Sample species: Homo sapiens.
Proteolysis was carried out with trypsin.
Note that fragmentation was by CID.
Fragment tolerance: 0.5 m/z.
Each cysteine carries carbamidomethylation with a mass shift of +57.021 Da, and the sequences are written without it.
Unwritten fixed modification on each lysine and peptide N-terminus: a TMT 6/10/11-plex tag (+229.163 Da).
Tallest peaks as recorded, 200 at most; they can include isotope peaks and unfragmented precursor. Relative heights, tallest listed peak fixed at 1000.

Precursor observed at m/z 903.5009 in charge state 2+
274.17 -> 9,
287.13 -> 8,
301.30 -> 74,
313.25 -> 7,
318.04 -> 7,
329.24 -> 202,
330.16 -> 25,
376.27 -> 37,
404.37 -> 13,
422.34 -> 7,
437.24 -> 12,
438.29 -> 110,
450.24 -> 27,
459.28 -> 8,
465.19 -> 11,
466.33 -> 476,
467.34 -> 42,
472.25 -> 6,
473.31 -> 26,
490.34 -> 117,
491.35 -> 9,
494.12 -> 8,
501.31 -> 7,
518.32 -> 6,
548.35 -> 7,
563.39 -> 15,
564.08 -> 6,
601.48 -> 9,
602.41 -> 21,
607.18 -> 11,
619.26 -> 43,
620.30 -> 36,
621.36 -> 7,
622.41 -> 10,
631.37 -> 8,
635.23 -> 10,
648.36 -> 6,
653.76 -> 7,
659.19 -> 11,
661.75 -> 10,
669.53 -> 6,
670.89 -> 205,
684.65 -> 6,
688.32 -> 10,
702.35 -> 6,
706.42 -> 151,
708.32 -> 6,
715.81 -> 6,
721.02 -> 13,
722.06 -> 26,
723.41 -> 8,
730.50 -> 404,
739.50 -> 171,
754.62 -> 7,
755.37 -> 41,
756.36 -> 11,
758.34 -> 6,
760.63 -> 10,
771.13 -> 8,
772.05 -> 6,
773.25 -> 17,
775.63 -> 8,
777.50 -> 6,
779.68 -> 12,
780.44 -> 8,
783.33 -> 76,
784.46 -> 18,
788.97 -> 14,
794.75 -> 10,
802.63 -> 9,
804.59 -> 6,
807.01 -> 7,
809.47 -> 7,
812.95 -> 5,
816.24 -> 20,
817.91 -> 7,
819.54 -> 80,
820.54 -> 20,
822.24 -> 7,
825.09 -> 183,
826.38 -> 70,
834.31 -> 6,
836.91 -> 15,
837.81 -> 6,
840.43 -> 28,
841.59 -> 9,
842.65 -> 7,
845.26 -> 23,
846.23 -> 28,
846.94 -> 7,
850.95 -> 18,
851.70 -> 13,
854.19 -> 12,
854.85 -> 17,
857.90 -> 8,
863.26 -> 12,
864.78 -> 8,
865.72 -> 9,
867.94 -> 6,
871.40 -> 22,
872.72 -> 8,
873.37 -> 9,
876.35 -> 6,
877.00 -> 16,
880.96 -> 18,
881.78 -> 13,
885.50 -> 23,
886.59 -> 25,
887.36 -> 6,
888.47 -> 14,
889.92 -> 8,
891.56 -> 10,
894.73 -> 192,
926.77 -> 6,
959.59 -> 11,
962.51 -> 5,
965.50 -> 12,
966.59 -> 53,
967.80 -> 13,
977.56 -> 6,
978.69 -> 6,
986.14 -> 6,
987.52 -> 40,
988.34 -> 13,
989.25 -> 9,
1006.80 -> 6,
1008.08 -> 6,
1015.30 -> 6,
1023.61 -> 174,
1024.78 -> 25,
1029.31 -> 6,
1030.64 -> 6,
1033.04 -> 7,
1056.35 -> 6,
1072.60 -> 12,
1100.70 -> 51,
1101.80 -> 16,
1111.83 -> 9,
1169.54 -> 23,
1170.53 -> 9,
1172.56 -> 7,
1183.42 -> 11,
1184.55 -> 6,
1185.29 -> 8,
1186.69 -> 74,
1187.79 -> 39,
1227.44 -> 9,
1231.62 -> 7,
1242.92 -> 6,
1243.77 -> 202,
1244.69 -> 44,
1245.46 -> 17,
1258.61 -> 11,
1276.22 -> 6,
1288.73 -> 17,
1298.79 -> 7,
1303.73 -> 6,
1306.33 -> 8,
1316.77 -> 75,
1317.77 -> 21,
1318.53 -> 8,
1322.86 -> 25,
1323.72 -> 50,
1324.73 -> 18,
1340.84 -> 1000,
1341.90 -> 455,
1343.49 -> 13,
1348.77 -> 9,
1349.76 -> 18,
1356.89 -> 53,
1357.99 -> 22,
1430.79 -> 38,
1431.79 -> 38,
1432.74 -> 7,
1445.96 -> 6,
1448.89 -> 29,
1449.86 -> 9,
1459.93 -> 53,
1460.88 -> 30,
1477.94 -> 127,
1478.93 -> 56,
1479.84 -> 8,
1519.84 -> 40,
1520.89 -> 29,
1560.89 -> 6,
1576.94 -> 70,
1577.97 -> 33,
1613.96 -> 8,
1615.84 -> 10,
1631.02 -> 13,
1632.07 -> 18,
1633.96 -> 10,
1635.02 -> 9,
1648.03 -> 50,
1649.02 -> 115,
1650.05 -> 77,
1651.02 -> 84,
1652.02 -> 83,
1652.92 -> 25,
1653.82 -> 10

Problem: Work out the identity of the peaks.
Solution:
y1 +K: 376.27
y2 +N: 490.34
y3 +E: 619.26
y4 +S: 706.42
y5 +L: 819.54
y6 +F: 966.59
y7 +G: 1023.61
y8 +Y: 1186.69
y9 +G: 1243.77
y10 +P: 1340.84
y10^2: 670.89
y11 +H: 1477.94
y11^2: 739.50
b1 +V: 329.24
b2 +H: 466.33
b6: 840.43
b7 +F: 987.52
b8 +L: 1100.70
b10 +SE: 1316.77
b11 +N: 1430.79
y2-NH3: 473.31
y10-H2O: 1322.86
y10-NH3: 1323.72
y11-H2O: 1459.93
y11-H2O^2: 730.50
a1: 301.30
a2: 438.29
p-H2O^2: 894.73
b2+i: 467.34
y2+i: 491.35
y5+i: 820.54
b6+i: 841.59
b7+i: 988.34
y7+i: 1024.78
b8+i: 1101.80
y9+i: 1244.69
b10+i: 1317.77
y10-NH3+i: 1324.73
y10+i: 1341.90
b11+i: 1431.79
y11+i: 1478.93

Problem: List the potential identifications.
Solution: VHPGYGFLSENK
Match probability: 0.99
Could also be: none

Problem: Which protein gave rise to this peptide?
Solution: Propionyl-CoA carboxylase alpha chain, mitochondrial (PCCA, P05165), residues 139 to 150.

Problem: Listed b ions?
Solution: b1, b2, b6, b7, b8, b10 and b11.

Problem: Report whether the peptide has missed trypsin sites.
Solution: No.

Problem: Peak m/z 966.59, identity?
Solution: The peak at m/z 966.59 is the ion y6, which here means the last 6 residues (FLSENK), charge 1+.